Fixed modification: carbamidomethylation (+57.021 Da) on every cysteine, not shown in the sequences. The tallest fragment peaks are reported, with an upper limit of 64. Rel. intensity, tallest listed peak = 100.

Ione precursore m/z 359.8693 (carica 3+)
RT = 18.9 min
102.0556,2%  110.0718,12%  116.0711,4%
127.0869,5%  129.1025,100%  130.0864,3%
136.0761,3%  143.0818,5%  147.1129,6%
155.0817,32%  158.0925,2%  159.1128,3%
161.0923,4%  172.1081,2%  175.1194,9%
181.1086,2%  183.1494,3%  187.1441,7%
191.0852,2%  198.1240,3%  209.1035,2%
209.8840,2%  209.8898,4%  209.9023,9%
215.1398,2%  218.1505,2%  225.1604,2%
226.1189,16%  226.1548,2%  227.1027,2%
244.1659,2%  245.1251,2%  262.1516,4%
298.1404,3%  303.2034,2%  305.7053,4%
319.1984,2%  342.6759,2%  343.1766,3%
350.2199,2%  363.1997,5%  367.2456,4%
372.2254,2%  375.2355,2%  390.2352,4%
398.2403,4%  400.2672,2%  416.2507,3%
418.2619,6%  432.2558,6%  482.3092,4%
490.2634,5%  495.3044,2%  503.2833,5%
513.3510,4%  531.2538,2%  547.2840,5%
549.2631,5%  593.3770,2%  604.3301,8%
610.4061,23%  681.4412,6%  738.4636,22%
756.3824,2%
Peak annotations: 175.1194 y1 +R; 262.1516 y2 +S; 363.1997 y3 +T; 549.2631 y5 +GE; 416.2507 b4; 158.0925 y1-NH3; 245.1251 y2-NH3; 531.2538 y5-H2O; 198.1240 b2-H2O; 398.2403 b4-H2O; 102.0556 immonium E
Candidates:
1. KSVTLGETSR - 0.90
Monoisotopic mass: 1076.5826 Da; Precursor mass error: +3.2 ppm; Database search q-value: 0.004; Protein: UPAR/Ly6 domain-containing protein (BOX15_Mlig026439g1, A0A267DFP4); Residues: 57-66

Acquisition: organism=Macrostomum lignano. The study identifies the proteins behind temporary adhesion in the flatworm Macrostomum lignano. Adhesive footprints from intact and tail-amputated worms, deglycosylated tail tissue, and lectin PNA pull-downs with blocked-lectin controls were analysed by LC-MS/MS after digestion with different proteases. Recorded for this sample: strain: DV1; material: tail tissue; extract: deglycosylated. Proteolytic enzyme: trypsin. Note that the data were acquired on Q Exactive with HCD fragmentation.